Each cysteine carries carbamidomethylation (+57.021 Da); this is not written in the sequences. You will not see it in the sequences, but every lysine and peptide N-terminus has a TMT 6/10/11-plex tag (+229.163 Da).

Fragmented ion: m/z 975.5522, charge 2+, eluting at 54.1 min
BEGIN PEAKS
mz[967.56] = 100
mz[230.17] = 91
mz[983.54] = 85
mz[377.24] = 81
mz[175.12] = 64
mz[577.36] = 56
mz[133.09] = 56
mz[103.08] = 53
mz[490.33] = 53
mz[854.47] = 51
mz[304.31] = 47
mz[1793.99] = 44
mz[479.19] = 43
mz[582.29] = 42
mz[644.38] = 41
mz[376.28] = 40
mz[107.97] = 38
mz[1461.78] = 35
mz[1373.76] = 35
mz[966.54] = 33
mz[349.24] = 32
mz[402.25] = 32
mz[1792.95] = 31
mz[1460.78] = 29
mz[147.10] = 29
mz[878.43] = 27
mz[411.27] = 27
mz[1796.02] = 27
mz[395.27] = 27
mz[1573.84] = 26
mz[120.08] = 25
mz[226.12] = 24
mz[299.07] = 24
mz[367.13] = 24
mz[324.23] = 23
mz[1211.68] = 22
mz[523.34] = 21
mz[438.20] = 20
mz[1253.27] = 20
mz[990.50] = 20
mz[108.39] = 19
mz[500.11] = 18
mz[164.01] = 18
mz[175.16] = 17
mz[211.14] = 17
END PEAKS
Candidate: FLSYNLPLELENLR, probability 99%
Precursor mass error: +3.8 ppm
Intensity explained: 54%
Bonds covered: 8 of 13
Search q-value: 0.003
Protein: Choline kinase alpha (Chka, Q01134)
Precursor neutral mass: 1949.090 Da
Residues the ladder does not order: Y4-N5, P7-E9, L10-E11, N12-L13
What each peak is:
b6: 967.56
whole tag: 230.17
y8: 983.54
b1: 377.24
y1: 175.12
b3: 577.36
b2: 490.33
b5: 854.47
y5: 644.38
y12 M+1: 1461.78
y11: 1373.76
p-H2O++: 966.54
a1: 349.24
y3: 402.25
y12: 1460.78
y13: 1573.84
F immonium: 120.08
int LPL: 324.23
int LP: 211.14

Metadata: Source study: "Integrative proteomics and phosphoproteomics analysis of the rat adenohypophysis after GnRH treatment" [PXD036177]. The material is from Rattus norvegicus. The digest was prepared with trypsin. The spectra come from Q Exactive HF, and fragmentation was by HCD.